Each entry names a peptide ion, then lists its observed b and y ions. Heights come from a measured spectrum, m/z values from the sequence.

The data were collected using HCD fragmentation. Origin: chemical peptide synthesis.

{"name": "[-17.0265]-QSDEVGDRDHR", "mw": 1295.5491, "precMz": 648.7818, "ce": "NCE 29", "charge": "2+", "peak_list": [[312.1779, 1000, "y2"], [985.3857, 530, "b9"], [175.1190, 140, "y1"], [492.2363, 130, "y8^2"], [427.7150, 50, "y7^2"], [1122.4447, 50, "b10"], [443.1409, 30, "b4"]]}

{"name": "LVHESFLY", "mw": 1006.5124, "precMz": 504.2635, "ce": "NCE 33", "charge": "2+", "peak_list": [[182.0812, 1000, "y1"], [713.3617, 390, "b6"], [566.2933, 250, "b5"], [350.2187, 180, "b3"], [479.2613, 170, "b4"], [295.1652, 120, "y2"], [826.4457, 110, "b7"]]}

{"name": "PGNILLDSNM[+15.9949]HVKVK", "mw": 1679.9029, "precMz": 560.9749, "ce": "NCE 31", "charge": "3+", "peak_list": [[269.1244, 1000, "b3"], [650.3581, 776, "y11^2"], [382.2085, 566, "b4"], [155.0815, 526, "b2"], [147.1128, 513, "y1"], [593.8161, 500, "y10^2"], [792.4323, 447, "y14^2"], [479.7606, 395, "y8^2"], [495.2926, 329, "b5"], [374.2762, 303, "y3"], [537.2740, 303, "y9^2"], [246.1812, 263, "y2"], [1073.5408, 211, "y9"], [763.9216, 197, "y13^2"], [473.3446, 184, "y4"], [610.4035, 184, "y5"], [706.9001, 158, "y12^2"], [723.4036, 158, "b7"], [1186.6249, 132, "y10"], [958.5139, 105, "y8"], [604.7900, 79, "b11^2"], [608.3766, 79, "b6"], [718.3718, 79, "b13^2"], [379.2231, 66, "y6^2"], [436.2446, 53, "y7^2"], [757.4389, 53, "y6"], [767.9059, 53, "b14^2"], [871.4818, 53, "y7"], [305.7054, 39, "y5^2"], [654.3243, 39, "b12^2"], [1299.7090, 39, "y11"], [924.4785, 26, "b9"]]}

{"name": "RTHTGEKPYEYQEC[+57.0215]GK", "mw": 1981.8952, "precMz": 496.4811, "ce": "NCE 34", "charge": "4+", "peak_list": [[364.1649, 1000, "y3"], [395.2150, 922, "b3"], [493.2075, 833, "y4"], [784.3294, 778, "y6"], [682.3267, 611, "b6"], [204.1343, 600, "y2"], [621.2661, 567, "y5"], [600.2938, 533, "b10^2"], [496.2627, 478, "b4"], [147.1128, 400, "y1"], [198.1111, 400, "b3^2"], [810.4217, 322, "b7"], [405.7145, 289, "b7^2"], [913.3720, 278, "y7"], [1173.4882, 267, "y9"], [258.1561, 244, "b2"], [341.6670, 244, "b6^2"], [248.6350, 233, "b4^2"], [681.8255, 222, "b11^2"], [454.8861, 167, "b11^3"], [400.5316, 156, "b10^3"], [247.1074, 144, "y4^2"], [454.2408, 133, "b8^2"], [535.7725, 133, "b9^2"], [587.2477, 122, "y9^2"], [651.2952, 111, "y10^2"], [744.3272, 111, "y12^2"], [745.8548, 111, "b12^2"], [303.1630, 44, "b8^3"], [392.6683, 44, "y6^2"], [794.8510, 44, "y13^2"]]}

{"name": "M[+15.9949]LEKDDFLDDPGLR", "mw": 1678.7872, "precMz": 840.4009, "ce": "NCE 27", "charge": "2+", "peak_list": [[442.2773, 1000, "y4"], [1238.5245, 290, "b10"], [1162.5375, 100, "y10"], [557.3042, 90, "y5"], [390.1693, 80, "b3"], [261.1267, 70, "b2"], [932.4836, 60, "y8"], [1123.4976, 60, "b9"], [710.3412, 50, "y12^2"], [748.3182, 50, "b6"], [1047.5105, 50, "y9"], [1290.6324, 50, "y11"], [633.2913, 40, "b5"], [645.8199, 40, "y11^2"], [785.4152, 40, "y7"], [175.1190, 30, "y1"], [672.3311, 30, "y6"], [1419.6750, 30, "y12"], [895.3866, 20, "b7"], [1008.4706, 20, "b8"]]}

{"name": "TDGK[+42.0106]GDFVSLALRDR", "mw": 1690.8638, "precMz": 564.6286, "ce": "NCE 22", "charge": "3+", "peak_list": [[738.4019, 1000, "y13^2"], [624.8384, 870, "y11^2"], [217.0819, 180, "b2"], [795.9153, 140, "y14^2"], [709.8912, 120, "y12^2"], [444.2089, 80, "b4"], [596.3276, 70, "y10^2"], [538.8142, 60, "y9^2"], [175.1190, 20, "y1"], [274.1034, 20, "b3"], [415.7458, 20, "y7^2"], [465.2800, 20, "y8^2"], [759.3834, 20, "b14^2"]]}

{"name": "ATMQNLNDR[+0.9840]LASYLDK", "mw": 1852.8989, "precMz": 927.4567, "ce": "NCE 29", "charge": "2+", "peak_list": [[625.3192, 1000, "y5"], [696.3563, 890, "y6"], [1195.5953, 880, "y10"], [809.4404, 680, "y7"], [262.1397, 610, "y2"], [375.2238, 560, "y3"], [538.2871, 540, "y4"], [1422.7223, 490, "y12"], [1081.5524, 380, "y9"], [1308.6794, 370, "y11"], [659.3181, 320, "b6"], [546.2341, 290, "b5"], [966.5255, 230, "y8"], [147.1128, 220, "y1"], [432.1911, 210, "b4"], [173.0921, 160, "b2"], [841.4143, 130, "y14^2"], [304.1326, 60, "b3"], [775.8941, 60, "y13^2"], [1550.7809, 50, "y13"], [773.3610, 40, "b7"]]}

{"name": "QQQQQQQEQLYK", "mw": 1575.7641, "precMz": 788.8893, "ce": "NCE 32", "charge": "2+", "peak_list": [[310.1761, 1000, "y2"], [257.1244, 809, "b2"], [147.1128, 532, "y1"], [385.1830, 447, "b3"], [423.2602, 404, "y3"], [936.4785, 404, "y7"], [680.3614, 383, "y5"], [808.4199, 383, "y6"], [1064.5371, 372, "y8"], [551.3188, 319, "y4"], [1192.5957, 266, "y9"], [1320.6543, 255, "y10"], [513.2416, 181, "b4"], [641.3002, 53, "b5"], [769.3588, 53, "b6"], [660.8307, 32, "y10^2"], [1026.4600, 32, "b8"], [897.4173, 21, "b7"], [1430.6659, 21, "b11"]]}

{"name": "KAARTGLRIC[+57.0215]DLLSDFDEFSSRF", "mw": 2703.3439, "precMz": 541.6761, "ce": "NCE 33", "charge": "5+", "peak_list": [[496.2514, 1000, "y4"], [835.9540, 630, "b15^2"], [678.3824, 480, "b12^2"], [643.3198, 440, "y5"], [621.8404, 320, "b11^2"], [409.2194, 300, "y3"], [734.9245, 290, "b13^2"], [557.6384, 220, "b15^3"], [452.5907, 200, "b12^3"], [414.8960, 160, "b11^3"], [967.0016, 130, "b17^2"], [772.3624, 120, "y6"], [322.1635, 90, "y5^2"], [166.0863, 80, "y1"], [490.2854, 80, "b13^3"], [778.4405, 80, "b14^2"], [519.2961, 60, "b14^3"], [887.3893, 50, "y7"], [909.4882, 40, "b16^2"], [248.6293, 30, "y4^2"], [645.0035, 30, "b17^3"], [869.3749, 10, "y14^2"]]}

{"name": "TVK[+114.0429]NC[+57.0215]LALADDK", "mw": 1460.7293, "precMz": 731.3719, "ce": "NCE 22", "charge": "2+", "peak_list": [[631.3139, 1000, "y10^2"], [1019.4826, 410, "y9"], [1261.6205, 220, "y10"], [448.2038, 180, "y4"], [443.2613, 140, "b3"], [262.1397, 130, "y2"], [632.3250, 130, "y6"], [377.1667, 110, "y3"], [561.2878, 110, "y5"], [680.8481, 110, "y11^2"], [905.4397, 110, "y8"], [1014.5401, 110, "b8"], [901.4560, 90, "b7"], [1085.5771, 80, "b9"], [1200.6041, 70, "b10"], [745.4091, 60, "y7"], [147.1128, 50, "y1"], [201.1234, 50, "b2"], [1315.6311, 40, "b11"]]}

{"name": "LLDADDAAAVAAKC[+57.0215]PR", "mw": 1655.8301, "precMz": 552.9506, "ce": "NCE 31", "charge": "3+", "peak_list": [[715.8383, 1000, "y14^2"], [702.3716, 490, "y6"], [872.4771, 370, "y8"], [801.4399, 300, "y7"], [772.3803, 250, "y15^2"], [658.3248, 240, "y13^2"], [943.5142, 240, "y9"], [227.1754, 180, "b2"], [631.3344, 180, "y5"], [622.8062, 160, "y12^2"], [507.7793, 120, "y10^2"], [432.2024, 110, "y3"], [560.2973, 110, "y4"], [565.2928, 110, "y11^2"], [342.2024, 70, "b3"], [1014.5513, 70, "y10"], [472.2607, 60, "y9^2"], [272.1717, 50, "y2"], [436.7422, 50, "y8^2"], [1129.5782, 40, "y11"], [351.6894, 30, "y6^2"], [401.2236, 30, "y7^2"], [1244.6052, 20, "y12"], [175.1190, 10, "y1"]]}